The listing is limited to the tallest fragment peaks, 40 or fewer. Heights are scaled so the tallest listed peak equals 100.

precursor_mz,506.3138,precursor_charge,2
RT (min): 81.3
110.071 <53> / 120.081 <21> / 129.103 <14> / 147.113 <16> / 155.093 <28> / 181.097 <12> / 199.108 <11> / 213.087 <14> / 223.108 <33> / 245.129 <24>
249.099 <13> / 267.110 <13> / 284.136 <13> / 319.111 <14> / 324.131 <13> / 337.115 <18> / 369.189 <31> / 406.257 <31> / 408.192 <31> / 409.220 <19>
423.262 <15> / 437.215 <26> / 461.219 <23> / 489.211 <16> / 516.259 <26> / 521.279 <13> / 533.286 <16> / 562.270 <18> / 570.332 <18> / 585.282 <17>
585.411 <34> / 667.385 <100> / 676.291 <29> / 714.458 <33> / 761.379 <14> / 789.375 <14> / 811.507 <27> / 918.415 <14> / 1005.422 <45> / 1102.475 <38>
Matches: {"LSPEAILLR": "90%"}
Error: +0.6 ppm; Backbone bonds with an ion: 3 of 8; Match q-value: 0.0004; Residues whose order the peaks leave open: L1-S2, A5-R9
Fragment assignments: 585.411 is y(5), 714.458 is y(6), 406.257 is y(7) 2+, 811.507 is y(7)

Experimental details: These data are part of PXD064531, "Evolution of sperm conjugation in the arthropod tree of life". The sample: organism: Cuerna striata; material: spermatostyles (pooled from several males); extract: SDS-PAGE gel slice, in-gel tryptic digest; fraction: gel slice 3. Proteins were cut into peptides with trypsin. Instrument for these spectra: Orbitrap Fusion Lumos.